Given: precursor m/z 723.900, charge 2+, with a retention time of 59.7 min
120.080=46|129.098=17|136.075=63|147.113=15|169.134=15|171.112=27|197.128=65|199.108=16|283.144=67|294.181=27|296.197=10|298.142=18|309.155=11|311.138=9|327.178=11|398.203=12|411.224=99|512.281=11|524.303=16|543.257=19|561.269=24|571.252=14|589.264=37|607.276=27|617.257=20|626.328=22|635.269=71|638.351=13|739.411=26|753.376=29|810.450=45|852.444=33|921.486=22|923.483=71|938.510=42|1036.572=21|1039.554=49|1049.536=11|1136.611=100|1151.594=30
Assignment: [+26.0157]-LGVDIAVDSTGVFK - 0.85
PTMs: an acetaldehyde adduct on the N-terminus
Matched intensity: 38%
Cleavages seen: 9 of 13
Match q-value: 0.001
Precursor neutral mass: 1445.785 Da
Order taken from the database: L1-G2, S9-V12
Fragment annotation: 120.080 imm F | 147.113 y1 | 169.134 a2 | 197.128 b2 | 294.181 y2 | 296.197 b3 | 411.224 b4 | 524.303 b5 | 638.351 y6 | 753.376 y7 | 852.444 y8 | 923.483 y9 | 1036.572 y10 | 1151.594 y11

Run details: Digestion: trypsin.